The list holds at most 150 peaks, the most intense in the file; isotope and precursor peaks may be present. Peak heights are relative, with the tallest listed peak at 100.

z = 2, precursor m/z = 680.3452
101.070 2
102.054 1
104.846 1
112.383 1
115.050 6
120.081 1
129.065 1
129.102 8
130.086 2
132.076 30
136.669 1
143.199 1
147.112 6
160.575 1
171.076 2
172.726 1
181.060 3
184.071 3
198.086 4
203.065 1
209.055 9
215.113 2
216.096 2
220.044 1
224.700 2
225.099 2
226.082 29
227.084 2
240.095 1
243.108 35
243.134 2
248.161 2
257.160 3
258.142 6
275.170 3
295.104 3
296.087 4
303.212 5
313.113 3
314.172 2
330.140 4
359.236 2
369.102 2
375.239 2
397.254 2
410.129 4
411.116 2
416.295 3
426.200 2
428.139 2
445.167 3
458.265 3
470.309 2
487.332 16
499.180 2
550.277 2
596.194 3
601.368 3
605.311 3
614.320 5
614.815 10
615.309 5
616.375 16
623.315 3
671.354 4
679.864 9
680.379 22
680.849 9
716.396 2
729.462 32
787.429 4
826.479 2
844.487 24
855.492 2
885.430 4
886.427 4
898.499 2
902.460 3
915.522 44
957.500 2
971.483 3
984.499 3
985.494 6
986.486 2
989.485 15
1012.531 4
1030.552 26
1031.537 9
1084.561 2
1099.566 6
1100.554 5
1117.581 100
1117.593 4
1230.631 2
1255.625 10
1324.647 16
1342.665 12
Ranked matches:
1. NQSDADLEALRK | 0.99
Modified residues: none | Chemical formula: C55H94N18O22 | Error: -2.3 ppm | Bonds covered: 10 of 11
What each peak is:
101.070  imm. Q
102.054  imm. E
129.102  y1-H2O
130.086  y1-NH3
147.112  y1
198.086  int(QS-H2O)
203.065  int(SD)
215.113  a2
216.096  int(QS)
225.099  b2-H2O
226.082  b2-NH3
227.084  b2-NH3 M+1
243.108  b2
243.134  int(LE)
303.212  y2
313.113  b3-NH3
314.172  int(LEA)
330.140  b3
416.295  y3
428.139  b4-NH3
445.167  b4
458.265  y8 2+
470.309  y4-NH3
487.332  y4
499.180  b5-NH3
614.320  y11-H2O 2+
614.815  y11-NH3 2+
616.375  y5
729.462  y6
826.479  y7-H2O
844.487  y7
898.499  y8-NH3
915.522  y8
1012.531  y9-H2O
1030.552  y9
1099.566  y10-H2O
1100.554  y10-NH3
1117.581  y10

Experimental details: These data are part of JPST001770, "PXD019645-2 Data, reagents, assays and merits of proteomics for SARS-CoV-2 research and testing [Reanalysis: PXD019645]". Cell line proteomes, deep-scale with peptide fractionation; LC-MS/MS on an Orbitrap Fusion Lumos; reanalysed with MaxQuant. Proteolysis: trypsin. For these measurements the instrument was Orbitrap Fusion Lumos.